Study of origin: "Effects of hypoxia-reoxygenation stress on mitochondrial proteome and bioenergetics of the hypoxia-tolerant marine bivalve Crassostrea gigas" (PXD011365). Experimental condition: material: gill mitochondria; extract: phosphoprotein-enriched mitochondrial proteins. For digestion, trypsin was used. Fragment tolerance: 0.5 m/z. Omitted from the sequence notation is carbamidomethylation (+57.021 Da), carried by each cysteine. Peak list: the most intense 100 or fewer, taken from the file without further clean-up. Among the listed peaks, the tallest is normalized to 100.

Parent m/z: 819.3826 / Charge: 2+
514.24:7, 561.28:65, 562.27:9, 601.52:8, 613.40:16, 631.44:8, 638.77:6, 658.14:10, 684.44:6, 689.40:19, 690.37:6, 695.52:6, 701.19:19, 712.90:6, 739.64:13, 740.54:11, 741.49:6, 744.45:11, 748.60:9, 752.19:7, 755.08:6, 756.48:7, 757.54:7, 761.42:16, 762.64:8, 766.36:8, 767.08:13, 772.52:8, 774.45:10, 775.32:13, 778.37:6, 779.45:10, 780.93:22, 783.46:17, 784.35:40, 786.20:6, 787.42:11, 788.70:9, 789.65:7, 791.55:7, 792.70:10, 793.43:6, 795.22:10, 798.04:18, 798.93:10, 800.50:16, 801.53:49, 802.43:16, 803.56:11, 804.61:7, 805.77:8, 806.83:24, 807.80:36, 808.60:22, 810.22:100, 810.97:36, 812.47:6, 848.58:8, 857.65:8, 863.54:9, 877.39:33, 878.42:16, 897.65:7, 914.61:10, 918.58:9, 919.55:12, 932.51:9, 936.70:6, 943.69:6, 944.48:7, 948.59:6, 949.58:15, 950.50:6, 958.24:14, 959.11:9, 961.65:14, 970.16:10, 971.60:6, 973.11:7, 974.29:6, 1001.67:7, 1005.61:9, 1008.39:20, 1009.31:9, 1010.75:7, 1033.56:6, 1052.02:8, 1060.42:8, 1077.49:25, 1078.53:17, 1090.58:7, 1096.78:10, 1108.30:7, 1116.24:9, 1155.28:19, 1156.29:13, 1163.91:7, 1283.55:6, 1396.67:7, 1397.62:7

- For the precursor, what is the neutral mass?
  Using (m/z − 1.00728) × 2, the mass is 1636.751 Da.

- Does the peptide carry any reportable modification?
  No, none.

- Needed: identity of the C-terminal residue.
  Arginine (R).

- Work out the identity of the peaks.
  561.28  y4
689.40  y5 +Q
877.39  y7 +GM
1008.39  y8 +M
1283.55  y10 +QF
1396.67  y11 +I
761.42  b6
949.58  b8 +GM
1077.49  b9 +Q
613.40  b5-NH3
744.45  b6-NH3
800.50  b7-H2O
932.51  b8-NH3
1060.42  b9-NH3
810.22  precursor-H2O 2+
562.27  y4 13C
690.37  y5 13C
878.42  y7 13C
950.50  b8 13C
1009.31  y8 13C
1078.53  b9 13C
1397.62  y11 13C

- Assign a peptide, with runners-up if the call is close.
  QIIQFMGMQPCER, 0.99